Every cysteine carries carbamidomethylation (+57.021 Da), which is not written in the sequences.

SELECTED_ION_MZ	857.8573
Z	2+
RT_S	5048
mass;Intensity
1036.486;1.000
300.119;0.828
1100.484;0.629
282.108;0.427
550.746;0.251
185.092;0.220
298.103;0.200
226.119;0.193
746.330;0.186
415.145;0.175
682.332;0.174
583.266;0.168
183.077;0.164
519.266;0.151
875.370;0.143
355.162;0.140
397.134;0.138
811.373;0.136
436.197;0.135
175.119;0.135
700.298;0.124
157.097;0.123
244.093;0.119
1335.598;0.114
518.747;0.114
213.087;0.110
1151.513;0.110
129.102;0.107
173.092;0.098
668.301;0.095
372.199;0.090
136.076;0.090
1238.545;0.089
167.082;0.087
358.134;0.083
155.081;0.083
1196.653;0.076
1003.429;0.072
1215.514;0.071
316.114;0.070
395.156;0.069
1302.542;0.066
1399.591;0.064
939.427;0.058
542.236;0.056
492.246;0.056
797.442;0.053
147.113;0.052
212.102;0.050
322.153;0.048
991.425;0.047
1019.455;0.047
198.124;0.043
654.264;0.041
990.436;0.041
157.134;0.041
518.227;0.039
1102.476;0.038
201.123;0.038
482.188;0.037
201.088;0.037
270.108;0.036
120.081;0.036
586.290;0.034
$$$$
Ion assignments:
y(1) 175.119
y(2) 322.153
y(3) 436.197
y(4) 583.266
y(5) 746.330
y(6) 875.370
y(7) 1003.429
y(8) 1100.484
y(8)(2+) 550.746
y(9) 1215.514
y(10) 1302.542
y(11) 1399.591
y(11)(2+) 700.298
b(2) 201.088
b(3) 316.114
y(3)-CH4SO 372.199
y(4)-CH4SO 519.266
y(5)-CH4SO 682.332
y(6)-CH4SO 811.373
y(7)-CH4SO 939.427
y(8)-CH4SO 1036.486
y(8)-CH4SO(2+) 518.747
y(8)-NH3(2+) 542.236
y(9)-CH4SO 1151.513
y(10)-CH4SO 1238.545
y(11)-CH4SO 1335.598
y(11)-CH4SO(2+) 668.301
b(2)-H2O 183.077
b(3)-H2O 298.103
b(4)-H2O 395.156
b(5)-H2O 482.188
a(2) 173.092
internal-DPS-H2O 282.108
internal-DPS 300.119
internal-PQE 355.162
internal-DPSD 415.145
internal-PQEY 518.227
imm(F) 120.081
imm(Y) 136.076
Best hit: EADPSDPQEYFNM[+15.9949]R
How sure: 99%
PTMs: oxidation on M13 | Calculated mass: 1713.6941 Da | Precursor mass error: +3.5 ppm | Bond coverage: 12 of 13 | From protein: Lysine--tRNA ligase (kars-1, Q22099) | Location: 47-60 | Precursor neutral mass: 1713.700 Da | Residues whose order the peaks leave open: E1-A2

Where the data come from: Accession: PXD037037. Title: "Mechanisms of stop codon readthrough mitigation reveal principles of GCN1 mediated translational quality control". Organisms in this study: Caenorhabditis elegans and Homo sapiens. For digestion, trypsin was used. How were the spectra acquired? On Q Exactive HF, using HCD.